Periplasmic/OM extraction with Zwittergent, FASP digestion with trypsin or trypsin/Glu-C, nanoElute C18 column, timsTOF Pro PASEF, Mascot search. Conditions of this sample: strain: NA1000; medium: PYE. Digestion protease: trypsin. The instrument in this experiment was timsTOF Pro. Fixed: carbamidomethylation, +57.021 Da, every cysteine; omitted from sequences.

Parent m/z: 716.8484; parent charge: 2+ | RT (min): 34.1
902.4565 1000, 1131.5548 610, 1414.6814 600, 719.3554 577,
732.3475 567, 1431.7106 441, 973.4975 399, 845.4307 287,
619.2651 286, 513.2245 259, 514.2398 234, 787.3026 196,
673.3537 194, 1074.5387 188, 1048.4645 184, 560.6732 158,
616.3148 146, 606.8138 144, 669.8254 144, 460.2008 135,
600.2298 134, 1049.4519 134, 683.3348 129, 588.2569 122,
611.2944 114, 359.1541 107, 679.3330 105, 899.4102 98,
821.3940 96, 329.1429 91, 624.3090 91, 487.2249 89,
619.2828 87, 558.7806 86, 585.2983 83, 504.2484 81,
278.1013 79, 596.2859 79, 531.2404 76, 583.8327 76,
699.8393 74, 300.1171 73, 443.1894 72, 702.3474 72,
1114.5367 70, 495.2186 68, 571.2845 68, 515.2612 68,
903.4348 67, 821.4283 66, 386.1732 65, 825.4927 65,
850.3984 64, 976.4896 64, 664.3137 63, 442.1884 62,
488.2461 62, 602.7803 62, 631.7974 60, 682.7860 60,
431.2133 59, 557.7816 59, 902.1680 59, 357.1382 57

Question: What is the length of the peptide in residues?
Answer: Residue count: 14.

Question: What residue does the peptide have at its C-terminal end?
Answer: Arginine, symbol R.

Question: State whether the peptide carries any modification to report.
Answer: No, nothing to report.

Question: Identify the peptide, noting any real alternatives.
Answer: SDVGTAGLLDDVDR (prob. 99%)

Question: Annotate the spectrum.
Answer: y8 902.4565; y11 1131.5548; y6 732.3475; y9 973.4975; y7 845.4307; y5 619.2651; b6-H2O 513.2245; y10 1074.5387; y12-H2O^2 606.8138; b5 460.2008; b8-H2O 683.3348; b7 588.2569; b4 359.1541; b6 531.2404; y11-NH3 1114.5367; b5-H2O 442.1884

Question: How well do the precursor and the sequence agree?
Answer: The m/z calculates to 716.8494, so the error is -1.3 ppm.

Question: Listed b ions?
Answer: b4, b5, b6 and b7.

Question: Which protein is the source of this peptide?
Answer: Outer membrane protein assembly factor BamA (bamA, A0A0H3C9L0), residues 712 to 725.